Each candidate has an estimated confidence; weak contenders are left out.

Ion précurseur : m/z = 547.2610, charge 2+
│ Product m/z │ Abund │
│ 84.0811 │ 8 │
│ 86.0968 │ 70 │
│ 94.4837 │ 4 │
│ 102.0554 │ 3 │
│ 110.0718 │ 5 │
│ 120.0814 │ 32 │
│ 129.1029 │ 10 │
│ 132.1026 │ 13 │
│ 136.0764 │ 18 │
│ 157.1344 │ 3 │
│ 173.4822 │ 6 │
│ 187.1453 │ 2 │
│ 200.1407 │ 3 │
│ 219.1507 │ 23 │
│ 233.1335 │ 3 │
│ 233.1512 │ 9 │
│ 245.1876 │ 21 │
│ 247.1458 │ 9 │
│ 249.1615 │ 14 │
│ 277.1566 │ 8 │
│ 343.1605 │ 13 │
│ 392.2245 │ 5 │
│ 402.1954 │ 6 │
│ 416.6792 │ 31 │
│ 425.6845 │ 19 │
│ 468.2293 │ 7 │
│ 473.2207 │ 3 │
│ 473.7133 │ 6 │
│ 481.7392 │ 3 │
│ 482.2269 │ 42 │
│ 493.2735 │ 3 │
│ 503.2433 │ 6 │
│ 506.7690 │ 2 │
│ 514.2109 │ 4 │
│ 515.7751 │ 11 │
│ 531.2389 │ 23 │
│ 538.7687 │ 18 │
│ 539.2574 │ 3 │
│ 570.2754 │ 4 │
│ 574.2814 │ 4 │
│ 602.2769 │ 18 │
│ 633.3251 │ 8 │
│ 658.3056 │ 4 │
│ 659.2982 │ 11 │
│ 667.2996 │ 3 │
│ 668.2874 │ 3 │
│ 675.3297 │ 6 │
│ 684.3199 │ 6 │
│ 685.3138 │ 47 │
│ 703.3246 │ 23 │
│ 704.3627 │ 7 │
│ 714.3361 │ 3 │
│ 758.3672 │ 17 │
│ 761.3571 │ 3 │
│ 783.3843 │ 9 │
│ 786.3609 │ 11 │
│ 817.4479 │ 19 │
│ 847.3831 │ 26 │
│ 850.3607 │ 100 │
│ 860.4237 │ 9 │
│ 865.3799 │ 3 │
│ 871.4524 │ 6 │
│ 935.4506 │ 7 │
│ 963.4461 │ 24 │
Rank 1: FVYNGPHM(ox)L
Est. probability: 99%
Chemical formula: C51H72N12O13S
Theoretical neutral mass: 1092.5063 Da
Intensity explained: 25%
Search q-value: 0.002
Protein match: Structural maintenance of chromosomes protein 5 (SMC5, Q8IY18)
Location: 1070-1078
Organism: Homo sapiens
Ions assigned: imm(L/I) at 86.0968, imm(H) at 110.0718, imm(F) at 120.0814, y1 at 132.1026, imm(Y) at 136.0764, a2 at 219.1507, b2 at 247.1458, y5 at 570.2754, y6 at 684.3199, y7-CH4SO at 783.3843, y7 at 847.3831
Probable co-eluting peptide: RMNEATM(ox)LL [z=2] - y2 at 245.1876, y3 at 392.2245, b3 at 402.1954, y4 at 493.2735, b4 at 531.2389, b5 at 602.2769, b6 at 703.3246, b7 at 850.3607, b8 at 963.4461

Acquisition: Sample organism: Homo sapiens. Conditions of this sample: run type: fraction series; strain: SK-N-MC expressing HLA-A*02:01; material: cells; health: Ewing sarcoma; treatment: interferon gamma; dose: 100 IU/mL; time: 24 h; extract: HLA class I peptides (bb7.2 immunoprecipitation); fraction: 3. A protease was not used on the sample before the peptides were measured. Spectra were recorded on Orbitrap Fusion using HCD fragmentation.